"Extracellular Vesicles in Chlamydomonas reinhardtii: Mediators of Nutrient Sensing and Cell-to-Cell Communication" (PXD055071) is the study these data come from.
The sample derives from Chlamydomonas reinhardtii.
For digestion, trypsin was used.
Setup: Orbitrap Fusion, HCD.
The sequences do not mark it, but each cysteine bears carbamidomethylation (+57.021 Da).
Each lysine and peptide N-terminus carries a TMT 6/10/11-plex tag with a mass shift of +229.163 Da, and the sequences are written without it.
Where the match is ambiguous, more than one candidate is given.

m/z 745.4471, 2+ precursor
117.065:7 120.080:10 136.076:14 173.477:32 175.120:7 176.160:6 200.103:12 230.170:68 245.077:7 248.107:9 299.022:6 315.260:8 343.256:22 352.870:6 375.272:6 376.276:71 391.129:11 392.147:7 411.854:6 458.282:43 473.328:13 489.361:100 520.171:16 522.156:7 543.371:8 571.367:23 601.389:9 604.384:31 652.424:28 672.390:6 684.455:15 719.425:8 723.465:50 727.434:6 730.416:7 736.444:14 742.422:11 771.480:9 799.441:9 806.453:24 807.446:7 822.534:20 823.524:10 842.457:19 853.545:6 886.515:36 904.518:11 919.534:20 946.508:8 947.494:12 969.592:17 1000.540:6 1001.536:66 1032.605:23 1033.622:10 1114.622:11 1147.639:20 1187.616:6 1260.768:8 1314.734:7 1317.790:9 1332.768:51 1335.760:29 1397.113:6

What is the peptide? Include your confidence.
LDILSDN[Deamidated]IK
Est. probability: 99%

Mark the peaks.
cleaved tag 230.170 | a1 315.260 | b1 343.256 | y1 376.276 | b2 458.282 | y2 489.361 | a3 543.371 | b3 571.367 | y3 604.384 | b4 684.455 | y4 719.425 | prec-H2O(2+) 736.444 | b5 771.480 | y5 806.453 | b6 886.515 | y6 919.534 | b7 1001.536 | y7 1032.605 | b8 1114.622 | y8 1147.639

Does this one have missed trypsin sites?
None.

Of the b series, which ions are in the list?
b1, b2, b3, b4, b5, b6, b7 and b8.

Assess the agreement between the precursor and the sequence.
The expected m/z is 745.4475, making the error -0.6 ppm.